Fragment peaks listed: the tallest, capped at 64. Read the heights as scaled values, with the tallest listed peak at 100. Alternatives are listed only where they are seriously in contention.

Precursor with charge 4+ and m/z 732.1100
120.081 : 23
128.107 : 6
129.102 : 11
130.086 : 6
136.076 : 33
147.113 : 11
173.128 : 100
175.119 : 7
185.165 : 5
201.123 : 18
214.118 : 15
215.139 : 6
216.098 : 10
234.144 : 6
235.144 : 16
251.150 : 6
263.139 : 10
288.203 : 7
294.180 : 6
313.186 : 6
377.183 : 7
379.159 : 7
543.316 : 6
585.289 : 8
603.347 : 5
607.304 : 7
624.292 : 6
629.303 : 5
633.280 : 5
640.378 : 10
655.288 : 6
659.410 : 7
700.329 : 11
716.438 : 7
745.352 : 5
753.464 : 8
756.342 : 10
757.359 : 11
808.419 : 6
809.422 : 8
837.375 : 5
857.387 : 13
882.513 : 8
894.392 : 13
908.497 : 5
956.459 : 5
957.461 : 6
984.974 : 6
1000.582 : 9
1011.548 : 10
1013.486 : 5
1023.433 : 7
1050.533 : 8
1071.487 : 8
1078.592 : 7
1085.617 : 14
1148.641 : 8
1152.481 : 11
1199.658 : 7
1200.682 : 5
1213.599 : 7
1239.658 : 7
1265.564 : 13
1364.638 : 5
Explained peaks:
120.081 → F immonium
129.102 → y1-H2O
130.086 → y1-NH3
136.076 → Y immonium
147.113 → y1
173.128 → a2
201.123 → b2
216.098 → int(SQ)
234.144 → y2
235.144 → int(VY-CO)
251.150 → int(LH)
263.139 → int(VY)
294.180 → int(PPV)
379.159 → int(SQY)
585.289 → y5
624.292 → y16+++
633.280 → y11++
756.342 → y13++
837.375 → y7
894.392 → y8
957.461 → b9
1023.433 → y9
1152.481 → y10
1265.564 → y11
1364.638 → y12
Candidates, best first:
1. SISQYLHAGPPVYFVLEEGHDYTSSK as its M+1 isotope, strong, 90%
Theoretical neutral mass: 2923.4028 Da
Backbone bonds with an ion: 13 of 25
From protein: NPC intracellular cholesterol transporter 1 (NPC1, O15118)
Residues: 878-903
Protein's organism: Homo sapiens
Order not shown by the fragments: S1-I2, S3-G9, P11-Y13, H20-D21, Y22-S24

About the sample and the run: The sample derives from Homo sapiens. Experimental condition: run type: fraction series; strain: HEK293; material: cells; dose: 250 µg peptide; fraction: 04. Cleavage enzyme: trypsin. Fragmentation was done with HCD.